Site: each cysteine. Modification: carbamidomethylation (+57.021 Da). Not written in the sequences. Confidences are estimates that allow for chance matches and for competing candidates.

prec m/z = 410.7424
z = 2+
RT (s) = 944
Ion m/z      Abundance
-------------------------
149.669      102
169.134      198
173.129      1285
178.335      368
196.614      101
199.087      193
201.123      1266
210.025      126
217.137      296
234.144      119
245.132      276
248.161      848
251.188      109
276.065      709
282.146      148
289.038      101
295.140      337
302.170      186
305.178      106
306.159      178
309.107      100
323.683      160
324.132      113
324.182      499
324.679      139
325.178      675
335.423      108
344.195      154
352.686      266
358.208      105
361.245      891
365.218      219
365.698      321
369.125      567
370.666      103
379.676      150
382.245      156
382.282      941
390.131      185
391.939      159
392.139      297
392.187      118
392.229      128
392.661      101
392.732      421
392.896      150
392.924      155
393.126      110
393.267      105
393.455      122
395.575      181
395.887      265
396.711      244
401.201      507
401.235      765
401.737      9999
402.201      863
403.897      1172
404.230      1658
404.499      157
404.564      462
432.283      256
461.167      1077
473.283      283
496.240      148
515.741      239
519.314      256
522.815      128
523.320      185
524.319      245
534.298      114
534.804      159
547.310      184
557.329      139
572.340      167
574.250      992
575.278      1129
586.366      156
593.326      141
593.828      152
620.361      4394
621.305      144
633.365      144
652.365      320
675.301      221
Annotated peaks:
234.144: y2
305.178: y3
519.314: y5
620.361: y6
201.123: b2
302.170: b3
401.235: y4-NH3
173.129: a2
401.737: parent-H2O 2+
Matches:
  SLTTIASK (80%)
Measured neutral mass: 819.470 Da

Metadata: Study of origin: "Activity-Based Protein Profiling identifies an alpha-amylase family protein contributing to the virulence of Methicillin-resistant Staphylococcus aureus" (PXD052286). The biological material was derived from Staphylococcus aureus. Activity-based protein profiling was used to find active retaining glycosidases in methicillin-resistant Staphylococcus aureus as possible drug targets. Live USA300 JE2 cells were labelled with a cocktail of three biotinylated glycosidase probes or with DMSO vehicle, in three biological replicates, and the probe-bound proteins were enriched on streptavidin and identified by LC-MS/MS. Candidate enzymes were then tested by CRISPRi silencing for growth, biofilm formation and virulence. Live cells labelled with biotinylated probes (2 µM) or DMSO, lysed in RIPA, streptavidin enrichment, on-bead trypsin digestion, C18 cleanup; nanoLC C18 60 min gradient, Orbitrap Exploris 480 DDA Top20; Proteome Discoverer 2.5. Recorded for this sample: strain: USA300 JE2; material: cells; medium: tryptic soy agar with 100 mM MgCl2; time: 24 h growth; extract: streptavidin enrichment of probe-labelled proteins. Digested with trypsin. Fragmentation was done with CID.